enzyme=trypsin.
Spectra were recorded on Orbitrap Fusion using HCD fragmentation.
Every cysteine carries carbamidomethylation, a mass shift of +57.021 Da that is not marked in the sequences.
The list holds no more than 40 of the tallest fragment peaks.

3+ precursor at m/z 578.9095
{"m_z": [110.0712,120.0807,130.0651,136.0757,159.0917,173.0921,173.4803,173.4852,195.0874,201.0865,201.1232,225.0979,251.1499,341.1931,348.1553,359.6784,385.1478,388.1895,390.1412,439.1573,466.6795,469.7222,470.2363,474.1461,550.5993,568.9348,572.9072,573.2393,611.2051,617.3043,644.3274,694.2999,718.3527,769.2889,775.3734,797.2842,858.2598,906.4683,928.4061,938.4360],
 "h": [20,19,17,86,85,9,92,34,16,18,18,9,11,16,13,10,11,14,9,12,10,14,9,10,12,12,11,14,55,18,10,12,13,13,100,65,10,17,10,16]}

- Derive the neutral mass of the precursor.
  Take the m/z, subtract 1.00728, multiply what remains by 3, and you get 1733.707 Da.

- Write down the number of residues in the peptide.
  15 residues.

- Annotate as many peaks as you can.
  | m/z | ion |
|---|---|
| 341.19 | y3 |
| 470.24 | y4 |
| 617.30 | y5 |
| 718.35 | y6 |
| 359.68 | y6++ |
| 775.37 | y7 |
| 388.19 | y7++ |
| 938.44 | y8 |
| 469.72 | y8++ |
| 195.09 | b2 |
| 439.16 | b4 |
| 611.21 | b6 |
| 797.28 | b7 |
| 390.14 | b7-H2O++ |
| 769.29 | a7 |
| 572.91 | precursor-H2O+++ |
| 573.24 | precursor-NH3+++ |
| 110.07 | immonium H |
| 120.08 | immonium F |
| 136.08 | immonium Y |
| 159.09 | immonium W |

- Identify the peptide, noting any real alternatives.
  1) HGEN(+0.98)GDWYGTFEGHK (98%)